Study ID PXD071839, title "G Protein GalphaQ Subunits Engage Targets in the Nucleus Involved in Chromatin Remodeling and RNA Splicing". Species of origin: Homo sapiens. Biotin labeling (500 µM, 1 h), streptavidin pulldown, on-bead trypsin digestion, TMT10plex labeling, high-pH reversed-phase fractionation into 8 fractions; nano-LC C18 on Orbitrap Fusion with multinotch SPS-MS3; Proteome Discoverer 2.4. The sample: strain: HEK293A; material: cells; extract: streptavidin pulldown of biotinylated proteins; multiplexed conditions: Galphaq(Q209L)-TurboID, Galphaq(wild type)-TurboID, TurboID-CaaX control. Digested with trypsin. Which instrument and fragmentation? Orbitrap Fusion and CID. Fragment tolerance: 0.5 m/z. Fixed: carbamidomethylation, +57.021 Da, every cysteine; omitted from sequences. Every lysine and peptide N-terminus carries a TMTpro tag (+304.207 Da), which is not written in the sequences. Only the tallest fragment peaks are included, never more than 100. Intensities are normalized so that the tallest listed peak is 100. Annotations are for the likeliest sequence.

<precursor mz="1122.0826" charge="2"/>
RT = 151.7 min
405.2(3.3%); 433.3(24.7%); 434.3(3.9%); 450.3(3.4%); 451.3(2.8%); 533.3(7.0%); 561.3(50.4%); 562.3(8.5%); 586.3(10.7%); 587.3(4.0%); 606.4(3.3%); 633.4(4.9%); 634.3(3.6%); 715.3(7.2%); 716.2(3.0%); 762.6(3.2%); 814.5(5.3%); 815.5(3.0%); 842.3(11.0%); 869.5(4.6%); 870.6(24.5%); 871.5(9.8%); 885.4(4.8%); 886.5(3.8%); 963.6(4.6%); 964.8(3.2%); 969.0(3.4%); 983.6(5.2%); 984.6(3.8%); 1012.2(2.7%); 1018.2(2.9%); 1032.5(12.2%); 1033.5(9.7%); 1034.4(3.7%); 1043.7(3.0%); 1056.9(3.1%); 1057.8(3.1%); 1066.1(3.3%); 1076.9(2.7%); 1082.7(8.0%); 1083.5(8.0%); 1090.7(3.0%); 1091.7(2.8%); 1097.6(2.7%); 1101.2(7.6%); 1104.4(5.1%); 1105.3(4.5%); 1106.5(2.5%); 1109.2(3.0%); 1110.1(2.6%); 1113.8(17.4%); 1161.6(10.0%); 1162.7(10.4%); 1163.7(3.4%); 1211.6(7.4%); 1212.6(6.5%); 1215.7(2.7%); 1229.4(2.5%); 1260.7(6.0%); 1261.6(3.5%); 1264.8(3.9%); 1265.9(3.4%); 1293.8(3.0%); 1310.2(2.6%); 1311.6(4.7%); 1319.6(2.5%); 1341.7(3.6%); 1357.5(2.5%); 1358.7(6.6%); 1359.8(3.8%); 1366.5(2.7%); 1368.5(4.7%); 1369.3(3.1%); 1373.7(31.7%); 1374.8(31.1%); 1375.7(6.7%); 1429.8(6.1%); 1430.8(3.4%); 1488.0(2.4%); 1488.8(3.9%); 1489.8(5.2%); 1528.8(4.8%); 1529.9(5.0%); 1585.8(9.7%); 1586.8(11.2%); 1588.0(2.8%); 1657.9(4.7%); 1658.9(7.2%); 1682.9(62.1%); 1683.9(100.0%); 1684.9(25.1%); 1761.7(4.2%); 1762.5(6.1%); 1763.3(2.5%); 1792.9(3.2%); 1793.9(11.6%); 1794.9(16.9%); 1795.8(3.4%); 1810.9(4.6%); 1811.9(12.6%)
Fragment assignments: {"y4": 586.3, "y5 +E": 715.3, "y6 +V": 814.5, "y7 +A": 885.4, "y8 +F": 1032.5, "y9 +E": 1161.6, "y10 +V": 1260.7, "y11 +L": 1373.7, "y12 +D": 1488.8, "y13 +P": 1585.8, "y14 +P": 1682.9, "y15 +Q": 1810.9, "b1 +Q": 433.3, "b2 +Q": 561.3, "b5 +PPD": 870.6, "b6 +L": 983.6, "b7 +V": 1082.7, "b8 +E": 1211.6, "b9 +F": 1358.7, "b10 +A": 1429.8, "b11 +V": 1528.8, "b12 +E": 1657.9, "y15-NH3": 1793.9, "b9-NH3": 1341.7, "a2": 533.3, "y14(2+) or a5": 842.3, "b1 M+1": 434.3, "b2 M+1": 562.3, "y4 M+1": 587.3, "y5 M+1": 716.2, "y6 M+1": 815.5, "b5 M+1": 871.5, "b6 M+1": 984.6, "y8 M+1": 1033.5, "b8 M+1": 1212.6, "y10 M+1": 1261.6, "b9 M+1": 1359.8, "y11 M+1": 1374.8, "b10 M+1": 1430.8, "b11 M+1": 1529.9, "y13 M+1": 1586.8}
First choice: QQPPDLVEFAVEYFTR, confident, 99%
PTMs: only the fixed ones
Calculated mass: 2242.1595 Da
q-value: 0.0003
Measured neutral mass: 2242.151 Da
Stretches of unproven order: Y13-R16